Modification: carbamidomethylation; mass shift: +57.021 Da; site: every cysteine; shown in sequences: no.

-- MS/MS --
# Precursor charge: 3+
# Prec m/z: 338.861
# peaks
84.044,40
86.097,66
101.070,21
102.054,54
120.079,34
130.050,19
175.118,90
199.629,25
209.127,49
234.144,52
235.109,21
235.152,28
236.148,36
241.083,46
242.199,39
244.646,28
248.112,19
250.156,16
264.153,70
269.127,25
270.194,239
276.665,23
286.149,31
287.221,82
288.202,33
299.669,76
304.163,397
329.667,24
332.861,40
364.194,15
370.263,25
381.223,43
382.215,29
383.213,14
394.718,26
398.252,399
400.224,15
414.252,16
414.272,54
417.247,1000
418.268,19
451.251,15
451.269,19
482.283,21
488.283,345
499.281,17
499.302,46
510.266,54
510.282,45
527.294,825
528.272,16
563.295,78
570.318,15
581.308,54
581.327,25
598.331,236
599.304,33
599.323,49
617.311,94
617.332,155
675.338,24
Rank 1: RLQEALER (probable)
Modifications: none
Formula: C42H75N15O14
Calculated mass: 1013.5618 Da
Matched intensity: 81%
Neutral mass: 1013.561 Da
Residues whose order the peaks leave open: R1-L2
Annotated peaks: E-18 immonium (84.04), L/I immonium (86.10), Q immonium (101.07), E immonium (102.05), y1 (175.12), b3^2 (199.63), y3^2 (209.13), a2 (242.20), y4^2 (244.65), b4^2 (264.15), b2 (270.19), y2-18 (286.15), b5^2 (299.67), y2 (304.16), precursor-18^3 (332.86), y6-18^2 (364.19), b3-17 (381.22), b3 (398.25), y3-17 (400.22), y3 (417.25), y4 (488.28), a4 (499.30), b4-17 (510.27), b4 (527.29), b5-17 (581.31), b5 (598.33), y5-18 (599.32), y5 (617.33)

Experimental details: Sample species: Homo sapiens. Sample conditions: material: induced pluripotent stem cells; strain: 32R1-P32. Protease: trypsin. For these measurements the instrument was TripleTOF 5600.